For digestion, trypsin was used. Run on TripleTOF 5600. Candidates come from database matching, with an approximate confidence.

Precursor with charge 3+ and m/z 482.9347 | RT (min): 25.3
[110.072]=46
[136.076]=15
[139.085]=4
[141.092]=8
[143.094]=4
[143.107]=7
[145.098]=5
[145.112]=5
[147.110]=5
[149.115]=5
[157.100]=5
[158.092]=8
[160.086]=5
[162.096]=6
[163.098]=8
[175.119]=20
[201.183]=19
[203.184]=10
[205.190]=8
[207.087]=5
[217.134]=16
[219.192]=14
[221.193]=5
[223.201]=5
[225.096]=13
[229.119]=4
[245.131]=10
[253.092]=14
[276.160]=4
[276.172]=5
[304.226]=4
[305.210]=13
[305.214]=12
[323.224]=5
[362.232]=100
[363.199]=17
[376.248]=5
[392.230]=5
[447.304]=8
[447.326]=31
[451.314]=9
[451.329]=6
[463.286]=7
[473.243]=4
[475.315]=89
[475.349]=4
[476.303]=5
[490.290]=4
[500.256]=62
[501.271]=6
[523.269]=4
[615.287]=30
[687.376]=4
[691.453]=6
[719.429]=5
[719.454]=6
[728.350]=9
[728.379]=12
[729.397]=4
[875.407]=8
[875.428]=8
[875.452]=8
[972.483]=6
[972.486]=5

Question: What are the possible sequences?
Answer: (itraq8)-GLPFIDHSTR [very high]

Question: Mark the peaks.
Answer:
- Imm-H, 110.072
- y1-NH3+, 158.092
- y1+, 175.119
- internal-HS-H2O, 207.087
- internal-HS, 225.096
- internal-ID, 229.119
- internal-DH, 253.092
- cleaved tag, 305.210
- b1+, 362.232
- y3+, 363.199
- a2+, 447.326
- b2+, 475.315
- y4+, 500.256
- y5+, 615.287
- b4+, 719.429
- y6+, 728.379
- y7+, 875.428
- y8+, 972.486

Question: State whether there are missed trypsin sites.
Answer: Missed sites: 0.

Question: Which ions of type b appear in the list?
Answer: b1, b2 and b4.

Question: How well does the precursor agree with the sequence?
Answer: The calculated value is m/z 482.9384, and the resulting error is -7.7 ppm.

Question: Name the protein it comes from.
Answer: Epiplakin 1 (EPPK1, A0ABI7VST6), residues 483 to 492.